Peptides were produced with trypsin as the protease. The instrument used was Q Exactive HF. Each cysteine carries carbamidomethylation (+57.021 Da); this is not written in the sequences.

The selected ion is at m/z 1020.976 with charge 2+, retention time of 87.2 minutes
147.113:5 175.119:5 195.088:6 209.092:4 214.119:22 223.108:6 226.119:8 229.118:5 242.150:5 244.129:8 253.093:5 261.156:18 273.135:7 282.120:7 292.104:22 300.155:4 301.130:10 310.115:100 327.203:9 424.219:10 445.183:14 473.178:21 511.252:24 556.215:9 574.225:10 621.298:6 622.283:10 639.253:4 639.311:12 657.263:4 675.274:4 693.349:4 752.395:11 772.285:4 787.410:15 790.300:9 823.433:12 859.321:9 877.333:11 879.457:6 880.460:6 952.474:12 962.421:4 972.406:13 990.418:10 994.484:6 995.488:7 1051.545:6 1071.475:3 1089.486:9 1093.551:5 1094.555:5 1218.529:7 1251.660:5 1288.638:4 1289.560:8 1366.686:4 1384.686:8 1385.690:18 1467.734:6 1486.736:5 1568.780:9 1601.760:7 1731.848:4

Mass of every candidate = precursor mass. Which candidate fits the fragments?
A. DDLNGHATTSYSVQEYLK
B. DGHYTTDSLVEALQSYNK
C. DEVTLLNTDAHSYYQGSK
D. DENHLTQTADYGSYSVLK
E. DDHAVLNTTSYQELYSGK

The answer is B. How many b and y ions match? 1 for A, 24 for B, 1 for C, 1 for D and 1 for E.

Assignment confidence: 99%
Assigned peaks: y1 (147.11), internal-GH (195.09), internal-VE (229.12), internal-LQ (242.15), y2-NH3 (244.13), y2 (261.16), internal-HY-CO (273.14), a3 (282.12), b3-H2O (292.10), internal-VEA (300.16), internal-HY (301.13), b3 (310.12), y3 (424.22), a4 (445.18), b4 (473.18), y4 (511.25), b5-H2O (556.22), b5 (574.23), y5-H2O (621.30), y5-NH3 (622.28), y5 (639.31), b6-H2O (657.26), b6 (675.27), y6 (752.40), b7-H2O (772.29), b7 (790.30), y7 (823.43), b8-H2O (859.32), b8 (877.33), y8 (952.47), a9 (962.42), b9-H2O (972.41), b9 (990.42), y9 (1051.55), b10-H2O (1071.48), b10 (1089.49), b11 (1218.53), y11 (1251.66), b12 (1289.56), y12 (1366.69), y13 (1467.73), y14 (1568.78), y15 (1731.85)